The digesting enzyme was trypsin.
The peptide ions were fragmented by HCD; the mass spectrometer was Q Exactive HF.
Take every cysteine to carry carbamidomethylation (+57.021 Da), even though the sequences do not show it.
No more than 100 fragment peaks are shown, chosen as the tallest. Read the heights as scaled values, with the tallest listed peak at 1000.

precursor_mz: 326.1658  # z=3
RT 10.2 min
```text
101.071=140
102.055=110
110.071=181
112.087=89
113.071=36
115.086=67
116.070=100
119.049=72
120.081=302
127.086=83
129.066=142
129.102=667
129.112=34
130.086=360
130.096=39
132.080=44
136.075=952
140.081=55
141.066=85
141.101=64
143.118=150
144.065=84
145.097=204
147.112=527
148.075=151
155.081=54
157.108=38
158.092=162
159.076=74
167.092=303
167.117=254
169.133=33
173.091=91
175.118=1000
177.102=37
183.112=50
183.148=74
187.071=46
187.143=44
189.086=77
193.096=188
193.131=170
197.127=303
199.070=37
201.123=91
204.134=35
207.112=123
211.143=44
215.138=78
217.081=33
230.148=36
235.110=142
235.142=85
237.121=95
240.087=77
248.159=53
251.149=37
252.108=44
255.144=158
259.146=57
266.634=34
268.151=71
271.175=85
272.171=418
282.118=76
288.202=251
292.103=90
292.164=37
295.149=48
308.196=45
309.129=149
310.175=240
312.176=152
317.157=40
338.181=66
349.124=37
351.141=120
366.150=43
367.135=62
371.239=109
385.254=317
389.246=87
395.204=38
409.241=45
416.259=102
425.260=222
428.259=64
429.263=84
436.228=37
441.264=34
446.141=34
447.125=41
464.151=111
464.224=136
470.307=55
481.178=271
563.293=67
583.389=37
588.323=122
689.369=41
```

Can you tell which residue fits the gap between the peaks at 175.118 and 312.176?
The peaks are 137.058 apart, matching histidine (H) with residue mass 137.059.

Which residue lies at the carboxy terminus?
Arginine, symbol R.

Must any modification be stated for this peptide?
Negative.

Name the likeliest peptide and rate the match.
TADTYLHR
How sure: 99%

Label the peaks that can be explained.
| m/z | ion |
|---|---|
| 175.118 | y1 |
| 136.075 | imm. Y |
| 425.260 | y3 |
| 145.097 | a2 |
| 110.071 | imm. H |
| 158.092 | y1-NH3 |
| 312.176 | y2 |
| 588.323 | y4 |
| 173.091 | b2 |
| 112.087 | imm. R-NH3 |
| 155.081 | b2-H2O |
| 295.149 | y2-NH3 |
| 689.369 | y5 |
| 157.108 | y1-H2O |
| 129.112 | imm. R |

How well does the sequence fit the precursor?
Calc. m/z 326.1664, error -1.9 ppm.

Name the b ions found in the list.
b2.

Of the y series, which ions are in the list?
y1, y2, y3, y4 and y5.

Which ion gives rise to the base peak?
The m/z 175.118 peak is y1, meaning the last residue (R), charge 1+.